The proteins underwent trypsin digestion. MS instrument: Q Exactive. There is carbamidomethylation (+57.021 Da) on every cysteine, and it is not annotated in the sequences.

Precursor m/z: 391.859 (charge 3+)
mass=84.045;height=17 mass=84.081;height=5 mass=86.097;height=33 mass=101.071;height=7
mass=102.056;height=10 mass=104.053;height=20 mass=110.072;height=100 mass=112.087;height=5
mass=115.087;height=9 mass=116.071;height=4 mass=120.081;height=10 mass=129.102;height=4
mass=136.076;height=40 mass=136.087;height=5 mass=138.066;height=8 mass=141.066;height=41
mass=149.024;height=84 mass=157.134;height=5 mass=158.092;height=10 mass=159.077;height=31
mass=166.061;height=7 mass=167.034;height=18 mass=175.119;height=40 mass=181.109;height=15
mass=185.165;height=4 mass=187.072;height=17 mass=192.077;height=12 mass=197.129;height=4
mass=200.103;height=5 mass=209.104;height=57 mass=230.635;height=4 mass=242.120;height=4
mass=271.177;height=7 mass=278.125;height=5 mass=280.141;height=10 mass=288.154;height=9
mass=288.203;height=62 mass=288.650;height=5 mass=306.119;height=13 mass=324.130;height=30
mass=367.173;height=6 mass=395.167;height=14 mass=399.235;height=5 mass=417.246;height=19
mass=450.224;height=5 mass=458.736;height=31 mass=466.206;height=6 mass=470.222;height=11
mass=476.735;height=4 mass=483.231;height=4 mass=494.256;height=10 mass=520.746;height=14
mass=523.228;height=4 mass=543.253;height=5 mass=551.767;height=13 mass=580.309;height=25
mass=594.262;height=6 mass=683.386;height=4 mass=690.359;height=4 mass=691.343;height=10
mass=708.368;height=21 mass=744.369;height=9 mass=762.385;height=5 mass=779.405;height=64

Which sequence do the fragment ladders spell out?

Since the precursor at m/z 391.859 has charge 3+, its neutral mass is 1172.555 Da.

y ladder as read from the C-terminus, with water plus a proton (19.018) as the base:
y1 175.119: +156.101 = R
y2 288.203: +113.084 = L/I
y3 417.246: +129.043 = E
y4 580.309: +163.063 = Y
y5 708.368: +128.059 = Q
y6 779.405: +71.037 = A
From the end of the y ladder to the whole peptide (MH+): 394.16 = an unassigned stretch

b series, reading in from the N-terminus, initial value a proton (1.007):
b 187.072: +186.065 = perhaps W, or A + D, or E + G (order unknown)
b 395.167: +208.095 = perhaps A + H (order unknown)
b 466.206: +71.039 = A
b 594.262: +128.056 = Q

The steps fix <186.065><208.095>AQYELR, where a mass stands for residues that they leave open. L stands for leucine or isoleucine, which have the same mass.

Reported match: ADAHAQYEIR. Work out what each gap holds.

186.065 Da is AD, whose residues add up to 186.064.
208.095 Da is AH, whose residues add up to 208.096.
Whole peptide: calculated 1172.557 Da, measured 1172.555.

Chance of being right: 0.99
Peak assignments: 84.045 [imm. E-H2O] | 86.097 [imm. L/I] | 101.071 [imm. Q] | 102.056 [imm. E] | 110.072 [imm. H] | 112.087 [imm. R-NH3] | 136.076 [imm. Y] | 158.092 [y(1)-NH3] | 159.077 [a(2)] | 175.119 [y(1)] | 181.109 [int(AH-CO)] | 187.072 [b(2)] | 200.103 [int(AQ)] | 209.104 [int(AH)] | 271.177 [y(2)-NH3] | 280.141 [int(AHA)] | 288.203 [y(2)] | 324.130 [int(DAH)] | 367.173 [a(4)] | 395.167 [b(4)] | 399.235 [y(3)-H2O] | 417.246 [y(3)] | 450.224 [y(7)-NH3(2+)] | 458.736 [y(7)(2+)] | 466.206 [b(5)] | 494.256 [y(8)(2+)] | 543.253 [y(9)-NH3(2+)] | 551.767 [y(9)(2+)] | 580.309 [y(4)] | 594.262 [b(6)] | 690.359 [y(5)-H2O] | 691.343 [y(5)-NH3] | 708.368 [y(5)] | 762.385 [y(6)-NH3] | 779.405 [y(6)]